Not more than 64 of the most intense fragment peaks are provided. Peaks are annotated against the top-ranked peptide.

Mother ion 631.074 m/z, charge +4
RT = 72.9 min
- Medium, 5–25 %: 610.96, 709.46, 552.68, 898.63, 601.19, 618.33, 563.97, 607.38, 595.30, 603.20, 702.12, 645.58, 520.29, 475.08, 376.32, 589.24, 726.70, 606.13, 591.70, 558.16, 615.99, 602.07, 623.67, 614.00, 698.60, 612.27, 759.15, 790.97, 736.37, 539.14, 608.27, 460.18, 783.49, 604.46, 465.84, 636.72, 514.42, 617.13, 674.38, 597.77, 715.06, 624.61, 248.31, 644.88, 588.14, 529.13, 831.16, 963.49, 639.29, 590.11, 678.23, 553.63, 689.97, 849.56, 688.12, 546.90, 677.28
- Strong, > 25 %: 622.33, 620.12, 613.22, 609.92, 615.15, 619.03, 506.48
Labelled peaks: y3 +YHR 475.08; y4 +I 588.14; y5 +N 702.12; y6 +F 849.56; y7 +N 963.49; y11(2+) 709.46; y12(2+) +Y 790.97; y14(2+) +TN 898.63; b3 +[TMT6plex]-FVL 589.24
Top hit: [TMT6plex]-FVLHTNYPGHYNFNIYHR (confidence 0.99)
Chemical formula: C117[13C]4H166N31[15N]O28; Matched intensity: 12%; Protein: Phagosome assembly factor 1 (PHAF1, Q9BSU1); Location: 307-324; Precursor neutral mass: 2520.267 Da; Order not fixed by the main ion series: F1-L3, T5-N6, P8-Y11, Y16-R18

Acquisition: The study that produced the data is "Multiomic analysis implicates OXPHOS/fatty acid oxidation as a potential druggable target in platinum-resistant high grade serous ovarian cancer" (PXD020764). Species sampled: Homo sapiens. Recorded for this sample: material: cells; health: high grade serous ovarian cancer; extract: acetyl-lysine peptide enrichment (acetylome); multiplexed conditions: cell line pairs (platinum-sensitive and resistant), carboplatin 8 h, 24 h or vehicle, plus bridge channel. enzyme=trypsin. Instrument: Orbitrap Fusion, CID. Fragment m/z values are accurate only to about 0.5.